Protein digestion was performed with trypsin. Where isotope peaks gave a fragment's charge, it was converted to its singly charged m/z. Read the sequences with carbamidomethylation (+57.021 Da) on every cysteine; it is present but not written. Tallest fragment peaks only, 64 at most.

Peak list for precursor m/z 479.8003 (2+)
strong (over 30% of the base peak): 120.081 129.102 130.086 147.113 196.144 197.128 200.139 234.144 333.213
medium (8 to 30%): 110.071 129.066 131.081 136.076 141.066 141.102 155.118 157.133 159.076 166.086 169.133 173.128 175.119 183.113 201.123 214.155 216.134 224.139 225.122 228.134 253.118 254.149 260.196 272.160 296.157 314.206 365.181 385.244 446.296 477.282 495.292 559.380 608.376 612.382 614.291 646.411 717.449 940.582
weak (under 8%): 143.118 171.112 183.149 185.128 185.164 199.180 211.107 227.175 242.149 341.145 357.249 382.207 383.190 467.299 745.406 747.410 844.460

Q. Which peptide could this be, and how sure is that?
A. QLASLLVSK (99%)

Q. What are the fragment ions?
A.
y2	234.144
y1-H2O	129.102
y1	147.113
y1-NH3	130.086
y3	333.213
a2	214.155
b6-H2O	608.376
b5-H2O	495.292
y7	717.449
y4	446.296
y6	646.411
internal-LAS-H2O	254.149
internal-SLL	314.206
b2-H2O	224.139
internal-LASL	385.244
y2-H2O	216.134
internal-LAS	272.160
y5	559.380
b2-NH3	225.122
b3-NH3	296.157
b4-H2O	382.207
b2	242.149
b4-NH3	383.190

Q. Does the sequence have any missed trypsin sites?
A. It has none.

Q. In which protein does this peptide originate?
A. polo kinase (SFRICE_015382, A0A2H1VSK7, Spodoptera frugiperda), residues 397 to 405; it is shared, with other genes numbering 1.

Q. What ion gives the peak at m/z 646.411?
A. m/z 646.411 = y6; the last 6 residues (SLLVSK), charge 1+.

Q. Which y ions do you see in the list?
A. y1, y2, y3, y4, y5, y6 and y7.